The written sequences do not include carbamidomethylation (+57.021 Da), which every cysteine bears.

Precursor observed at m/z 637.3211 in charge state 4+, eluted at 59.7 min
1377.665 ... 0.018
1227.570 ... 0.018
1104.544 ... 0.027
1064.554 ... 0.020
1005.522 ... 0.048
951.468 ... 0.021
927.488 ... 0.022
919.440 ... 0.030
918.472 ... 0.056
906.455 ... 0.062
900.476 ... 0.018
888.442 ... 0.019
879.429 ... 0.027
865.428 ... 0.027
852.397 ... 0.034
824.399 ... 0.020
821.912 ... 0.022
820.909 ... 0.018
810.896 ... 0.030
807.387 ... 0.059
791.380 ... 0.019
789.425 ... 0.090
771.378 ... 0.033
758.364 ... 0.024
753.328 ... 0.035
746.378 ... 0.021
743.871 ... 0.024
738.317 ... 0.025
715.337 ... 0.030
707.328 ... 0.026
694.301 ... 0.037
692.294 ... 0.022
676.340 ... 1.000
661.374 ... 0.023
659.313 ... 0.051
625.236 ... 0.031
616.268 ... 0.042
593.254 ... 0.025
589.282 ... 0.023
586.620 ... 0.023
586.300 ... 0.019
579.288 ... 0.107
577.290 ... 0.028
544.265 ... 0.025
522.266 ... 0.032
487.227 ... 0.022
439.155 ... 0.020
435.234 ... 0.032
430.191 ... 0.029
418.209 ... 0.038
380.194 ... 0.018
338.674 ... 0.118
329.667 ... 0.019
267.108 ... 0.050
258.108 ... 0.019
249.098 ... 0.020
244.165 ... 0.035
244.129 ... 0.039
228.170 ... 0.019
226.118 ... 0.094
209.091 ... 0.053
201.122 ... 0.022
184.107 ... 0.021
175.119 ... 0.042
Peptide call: DKGEYTLVVKWGDEHIPGSPYR (99%)
Monoisotopic mass: 2545.2601 Da
Explained intensity: 75%
Cleavages seen: 17 of 21
Species: Homo sapiens
Observed mass: 2545.255 Da
Peak labels: 175.12 is y1, 226.12 is b2-18, 228.17 is VK internal, 244.13 is b2, 249.10 is EH-18 internal, 267.11 is EH internal, 329.67 is y6-18(2+), 338.67 is y6(2+), 380.19 is EHI internal, 418.21 is y3-17, 430.19 is b4, 435.23 is y3, 439.16 is GDEH internal, 487.23 is KWGD internal, 522.27 is y4, 579.29 is y5, 586.62 is b15(3+), 593.25 is b5, 659.31 is y6-17, 676.34 is y6, 694.30 is b6, 707.33 is y12(2+), 746.38 is b13(2+), 771.38 is y13(2+), 789.43 is y7, 807.39 is b7, 810.90 is b14(2+), 820.91 is y14(2+), 879.43 is b15(2+), 888.44 is b8-18, 906.46 is b8, 918.47 is y16-17(2+), 1005.52 is b9, 1227.57 is y11

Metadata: The sample comes from Homo sapiens. Recorded for this sample: clinical group: rheumatoid arthritis; material: CD8+ T cells; method: LC-MS/MS Q Exactive. The peptides result from digestion with trypsin. Acquired with HCD fragmentation.